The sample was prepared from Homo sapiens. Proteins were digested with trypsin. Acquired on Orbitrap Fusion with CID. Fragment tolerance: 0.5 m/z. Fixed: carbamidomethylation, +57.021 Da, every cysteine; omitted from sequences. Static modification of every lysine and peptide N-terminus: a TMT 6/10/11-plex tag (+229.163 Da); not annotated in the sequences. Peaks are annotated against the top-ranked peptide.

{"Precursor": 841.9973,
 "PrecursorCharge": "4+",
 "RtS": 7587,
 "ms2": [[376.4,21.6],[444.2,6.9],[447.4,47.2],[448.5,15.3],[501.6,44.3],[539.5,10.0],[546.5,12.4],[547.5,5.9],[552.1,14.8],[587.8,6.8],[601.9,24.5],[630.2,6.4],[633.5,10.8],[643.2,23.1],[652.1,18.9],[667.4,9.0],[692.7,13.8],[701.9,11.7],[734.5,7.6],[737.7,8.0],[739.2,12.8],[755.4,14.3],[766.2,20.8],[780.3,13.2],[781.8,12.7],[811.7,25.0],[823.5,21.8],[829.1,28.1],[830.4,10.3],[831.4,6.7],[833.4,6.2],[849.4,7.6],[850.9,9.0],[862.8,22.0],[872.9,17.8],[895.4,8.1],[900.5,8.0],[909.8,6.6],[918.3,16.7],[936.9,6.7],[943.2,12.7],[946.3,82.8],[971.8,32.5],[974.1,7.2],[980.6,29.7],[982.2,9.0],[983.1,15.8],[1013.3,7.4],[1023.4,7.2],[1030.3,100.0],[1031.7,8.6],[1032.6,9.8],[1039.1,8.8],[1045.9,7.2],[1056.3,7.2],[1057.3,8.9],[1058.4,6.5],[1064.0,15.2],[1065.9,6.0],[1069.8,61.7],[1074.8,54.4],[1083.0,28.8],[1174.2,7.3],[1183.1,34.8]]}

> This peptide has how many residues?
It has 21 residues.

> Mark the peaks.
y1 376.4; y2 539.5; y3 667.4; y4 780.3; y9(2+) 811.7; y11(2+) 918.3; y12(2+) 983.1; y14(2+) 1083.0; y16(2+) 1183.1; b5(2+) 501.6; b6(2+) 552.1; b8(2+) 652.1; b10(2+) 766.2; b12(2+) 872.9; b15(3+) 781.8; b17(3+) 862.8; b19(3+) 943.2; y15(3+) or y8(2+) 755.4

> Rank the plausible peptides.
VKAEDTVTVENVLKQNELQYK 0.99